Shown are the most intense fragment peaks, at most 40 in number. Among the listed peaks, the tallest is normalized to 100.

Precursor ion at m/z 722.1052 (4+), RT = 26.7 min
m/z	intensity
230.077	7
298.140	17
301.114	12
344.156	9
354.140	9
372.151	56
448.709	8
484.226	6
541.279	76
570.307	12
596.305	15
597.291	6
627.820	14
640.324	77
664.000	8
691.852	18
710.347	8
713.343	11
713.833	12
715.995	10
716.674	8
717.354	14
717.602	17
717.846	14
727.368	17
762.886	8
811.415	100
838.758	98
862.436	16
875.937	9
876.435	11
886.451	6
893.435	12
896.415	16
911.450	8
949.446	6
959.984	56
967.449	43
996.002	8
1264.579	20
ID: GGDAAPLQDAAPAEPAAQDAPC[Carbamidomethyl]PASRRPK
Confidence: 99%
Molecular formula: C120H193N39O42S | Precursor error: +1.1 ppm | Backbone bonds with an ion: 14 of 28 | Precursor neutral mass: 2884.392 Da | Residues whose order the peaks leave open: G1-D3, P6-Q8, D9-A10, A20-K29
Identified fragments: b3 at 230.077, int. PAE at 298.140, b4 at 301.114, a5 at 344.156, b5-H2O at 354.140, b5 at 372.151, y15³⁺ at 541.279, y10²⁺ at 570.307, int. PLQDAA at 596.305, y11²⁺ at 627.820, y18³⁺ at 640.324, y19³⁺ at 664.000, y12²⁺ at 691.852, b8 at 710.347, precursor-H2O⁴⁺ at 717.602, precursor-NH3⁴⁺ at 717.846, y13²⁺ at 727.368, y14²⁺ at 762.886, y15²⁺ at 811.415, y24³⁺ at 838.758, y25³⁺ at 862.436, y16²⁺ at 875.937, y16²⁺ isotope at 876.435, b10 at 896.415, y17²⁺ at 911.450, b11-H2O at 949.446, y18²⁺ at 959.984, b11 at 967.449, b14 at 1264.579

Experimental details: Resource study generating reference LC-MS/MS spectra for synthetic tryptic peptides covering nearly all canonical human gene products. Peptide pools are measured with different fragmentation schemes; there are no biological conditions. Sample conditions: run type: standard. Fragmentation was done with HCD. Origin: chemical peptide synthesis.